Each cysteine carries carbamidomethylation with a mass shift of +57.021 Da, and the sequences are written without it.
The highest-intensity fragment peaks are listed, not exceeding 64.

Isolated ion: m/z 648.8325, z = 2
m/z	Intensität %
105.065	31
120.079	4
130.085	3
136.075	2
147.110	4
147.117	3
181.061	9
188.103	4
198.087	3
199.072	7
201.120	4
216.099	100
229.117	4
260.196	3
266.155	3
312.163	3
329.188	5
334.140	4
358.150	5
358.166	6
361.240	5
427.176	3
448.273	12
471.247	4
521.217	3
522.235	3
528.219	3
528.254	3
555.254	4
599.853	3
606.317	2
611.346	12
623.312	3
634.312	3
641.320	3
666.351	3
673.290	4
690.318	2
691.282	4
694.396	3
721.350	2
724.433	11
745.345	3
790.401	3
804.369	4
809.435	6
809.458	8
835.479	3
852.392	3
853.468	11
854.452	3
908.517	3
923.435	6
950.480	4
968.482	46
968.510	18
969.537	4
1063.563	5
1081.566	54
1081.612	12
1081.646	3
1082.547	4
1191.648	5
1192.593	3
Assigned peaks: 147.110 = y(1) +K, 260.196 = y(2) +I, 361.240 = y(3) +T, 448.273 = y(4) +S, 611.346 = y(5) +Y, 724.433 = y(6) +L, 853.468 = y(7) +E, 968.482 = y(8) +D, 1081.566 = y(9) +I, 216.099 = b(2) +SQ, 329.188 = b(3) +I, 130.085 = y(1)-NH3, 950.480 = y(8)-H2O, 1063.563 = y(9)-H2O, 1191.648 = y(10)-H2O, 1192.593 = y(10)-NH3, 198.087 = b(2)-H2O, 199.072 = b(2)-NH3, 427.176 = b(4)-NH3, 188.103 = a(2), 229.117 = internal ID, 471.247 = internal IDEL, 136.075 = imm. Y
Potential peptides:
* SQIDELYSTIK [firm]
Modifications: none | Molecular formula: C57H93N13O21 | Precursor mass error: -8.1 ppm | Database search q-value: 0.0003 | Precursor neutral mass: 1295.650 Da

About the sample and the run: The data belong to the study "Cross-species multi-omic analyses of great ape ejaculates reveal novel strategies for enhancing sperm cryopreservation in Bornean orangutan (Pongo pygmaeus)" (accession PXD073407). Species listed for the study: Pan troglodytes and Pongo pygmaeus. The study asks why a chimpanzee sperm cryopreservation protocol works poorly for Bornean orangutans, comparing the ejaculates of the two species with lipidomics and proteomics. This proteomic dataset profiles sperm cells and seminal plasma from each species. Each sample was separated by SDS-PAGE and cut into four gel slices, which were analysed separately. Conditions of this sample: material: sperm cells. Protein digestion was performed with trypsin. The mass spectrometer used for acquisition was Orbitrap Fusion.